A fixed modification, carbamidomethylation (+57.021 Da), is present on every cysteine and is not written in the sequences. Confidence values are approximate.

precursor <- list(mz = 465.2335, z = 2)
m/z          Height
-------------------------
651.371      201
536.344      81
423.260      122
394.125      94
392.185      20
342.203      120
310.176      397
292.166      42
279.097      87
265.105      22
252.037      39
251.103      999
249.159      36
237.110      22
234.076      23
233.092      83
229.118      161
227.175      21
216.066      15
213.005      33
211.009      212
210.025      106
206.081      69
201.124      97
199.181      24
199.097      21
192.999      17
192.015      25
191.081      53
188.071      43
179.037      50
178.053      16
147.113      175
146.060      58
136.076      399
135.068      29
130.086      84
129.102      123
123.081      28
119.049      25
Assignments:
m/z 147.11: y1 +K
m/z 310.18: y2 +Y
m/z 423.26: y3 +I
m/z 536.34: y4 +I
m/z 651.37: y5 +D
m/z 279.10: b2 +DY
m/z 394.13: b3 +D
m/z 129.10: y1-18
m/z 130.09: y1-17
m/z 292.17: y2-18
m/z 251.10: a2
m/z 199.18: II-28 internal
m/z 201.12: DI-28 internal
m/z 227.18: II internal
m/z 229.12: DI internal
m/z 342.20: DII internal
m/z 392.19: YDI internal
m/z 136.08: immonium Y
Matches:
#1 DYDIIYK (almost certain, 99%)
Chemical formula: C44H64N8O14
Precursor error: -1.9 ppm
Intensity explained: 76%
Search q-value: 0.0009
Neutral mass: 928.452 Da
Order taken from the database: D1-Y2

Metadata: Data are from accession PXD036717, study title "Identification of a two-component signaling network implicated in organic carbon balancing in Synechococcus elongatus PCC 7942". The biological material was derived from Synechococcus elongatus PCC 7942 = FACHB-805. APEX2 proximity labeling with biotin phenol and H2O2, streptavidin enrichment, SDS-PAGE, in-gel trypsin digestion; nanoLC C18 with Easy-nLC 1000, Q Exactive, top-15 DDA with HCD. Experimental condition: strain: PCC 7942; material: cells; genotype: sucrose export strain (CscB-SPS); extract: streptavidin-enriched biotinylated proteins; comparison: ManS-APEX2 bait versus parent strain without fusion. Cleaved with trypsin. What were the spectra measured on? Q Exactive. Where isotope peaks gave a fragment's charge, it was converted to its singly charged m/z.